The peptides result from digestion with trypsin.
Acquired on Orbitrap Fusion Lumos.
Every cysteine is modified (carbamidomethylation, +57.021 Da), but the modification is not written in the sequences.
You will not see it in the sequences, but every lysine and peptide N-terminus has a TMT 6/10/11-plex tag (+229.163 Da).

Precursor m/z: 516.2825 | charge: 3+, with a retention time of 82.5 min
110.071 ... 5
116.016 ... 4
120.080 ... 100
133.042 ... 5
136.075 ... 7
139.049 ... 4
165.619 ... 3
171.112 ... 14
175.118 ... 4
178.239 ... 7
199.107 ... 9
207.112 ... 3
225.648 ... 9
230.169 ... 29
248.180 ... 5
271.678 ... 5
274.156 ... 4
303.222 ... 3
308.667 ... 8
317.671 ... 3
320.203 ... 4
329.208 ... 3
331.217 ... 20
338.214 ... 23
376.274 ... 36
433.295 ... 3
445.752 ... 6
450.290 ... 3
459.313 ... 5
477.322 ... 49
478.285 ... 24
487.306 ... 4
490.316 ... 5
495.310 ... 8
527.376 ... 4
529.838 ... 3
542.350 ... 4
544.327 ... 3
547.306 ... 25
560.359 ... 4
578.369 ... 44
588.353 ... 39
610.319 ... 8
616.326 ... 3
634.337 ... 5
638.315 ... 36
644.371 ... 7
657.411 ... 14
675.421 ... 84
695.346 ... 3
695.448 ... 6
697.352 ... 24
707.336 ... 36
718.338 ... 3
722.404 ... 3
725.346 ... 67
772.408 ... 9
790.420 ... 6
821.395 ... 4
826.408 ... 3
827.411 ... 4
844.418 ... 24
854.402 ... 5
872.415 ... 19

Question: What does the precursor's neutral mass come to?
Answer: 1545.826 Da, the result of (m/z minus 1.00728) times 3.

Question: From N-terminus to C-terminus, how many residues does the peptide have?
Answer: It has 9 residues.

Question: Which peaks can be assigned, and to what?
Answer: 376.274 -> y(1) +K, 477.322 -> y(2) +T, 578.369 -> y(3) +T, 675.421 -> y(4) +P, 338.214 -> y(4)++, 331.217 -> b(1) +T, 478.285 -> b(2) +F, 638.315 -> b(3) +C, 725.346 -> b(4) +S, 872.415 -> b(5) +F, 459.313 -> y(2)-H2O, 560.359 -> y(3)-H2O, 657.411 -> y(4)-H2O, 329.208 -> y(4)-H2O++, 707.336 -> b(4)-H2O, 854.402 -> b(5)-H2O, 303.222 -> a(1), 450.290 -> a(2), 610.319 -> a(3), 697.352 -> a(4), 844.418 -> a(5), 171.112 -> int. PT-CO, 199.107 -> int. PT, 120.080 -> immonium F, 133.042 -> immonium C(cam), 230.169 -> whole tag

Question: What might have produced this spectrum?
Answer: TFCSFPTTK
Reliability: 0.99

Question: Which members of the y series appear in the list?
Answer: y1, y2, y3 and y4.